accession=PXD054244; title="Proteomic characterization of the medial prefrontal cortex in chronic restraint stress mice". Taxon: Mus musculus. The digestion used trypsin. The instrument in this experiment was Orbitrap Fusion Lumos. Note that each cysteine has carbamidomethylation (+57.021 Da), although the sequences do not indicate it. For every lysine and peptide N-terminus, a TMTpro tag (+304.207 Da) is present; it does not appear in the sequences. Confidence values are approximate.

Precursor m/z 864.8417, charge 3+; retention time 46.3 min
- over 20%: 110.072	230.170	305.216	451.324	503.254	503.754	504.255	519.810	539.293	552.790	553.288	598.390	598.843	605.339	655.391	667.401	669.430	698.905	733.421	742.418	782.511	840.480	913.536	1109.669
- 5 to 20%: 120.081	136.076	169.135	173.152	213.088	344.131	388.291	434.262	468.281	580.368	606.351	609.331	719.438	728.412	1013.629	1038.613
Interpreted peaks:
120.08,imm. F
305.22,cleaved tag
434.26,b1
451.32,y1
519.81,b4++
598.39,y2
598.84,b6++
655.39,b7++
669.43,y3
698.91,b8++
733.42,b9-H2O++
742.42,b9++
782.51,y4
840.48,b11++
1038.61,b4
1109.67,y7
Interpretation: EGKDASLSSPVMLAFK
Assignment confidence: high, 99%
Molecular formula: C98[13C]21H197N21[15N]6O33S | Error: +8.4 ppm | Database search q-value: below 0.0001 | Protein's organism: Mus musculus | Order taken from the database: G2-D4, A5-S6, P10-V11